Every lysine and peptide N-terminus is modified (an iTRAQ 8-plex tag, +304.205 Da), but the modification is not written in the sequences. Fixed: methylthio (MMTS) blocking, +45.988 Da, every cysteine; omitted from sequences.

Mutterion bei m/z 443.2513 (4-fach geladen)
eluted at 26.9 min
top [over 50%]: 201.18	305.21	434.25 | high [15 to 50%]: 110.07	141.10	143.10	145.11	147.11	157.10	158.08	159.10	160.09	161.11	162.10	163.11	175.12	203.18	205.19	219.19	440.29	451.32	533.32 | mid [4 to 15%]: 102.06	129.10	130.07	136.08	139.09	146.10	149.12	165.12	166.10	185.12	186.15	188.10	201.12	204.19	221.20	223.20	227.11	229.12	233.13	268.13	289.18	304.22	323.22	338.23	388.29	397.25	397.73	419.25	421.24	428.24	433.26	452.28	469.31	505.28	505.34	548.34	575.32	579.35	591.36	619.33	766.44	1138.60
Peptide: EVVESEGERK, secure
Modified residues: only the fixed ones
Elemental formula: C61[13C]14H128N20[15N]2O26
Cleavages seen: 6 of 9
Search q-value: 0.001
From protein: SWI/SNF complex subunit SMARCC2 (SMARCC2, Q8TAQ2)
Position in protein: 837-846
Order taken from the database: S5-E6, G7-R9
Marked peaks: 102.06 (imm(E)), 305.21 (whole tag), 397.25 (y4++), 434.25 (b1), 451.32 (y1), 505.28 (y6++), 505.34 (a2), 533.32 (b2), 619.33 (y8++), 1138.60 (y7)

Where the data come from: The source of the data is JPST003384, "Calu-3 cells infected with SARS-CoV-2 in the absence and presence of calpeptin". The material is from Homo sapiens. The sample: strain: Calu-3; material: cells. The digesting enzyme was trypsin. Acquisition was done on TripleTOF 5600.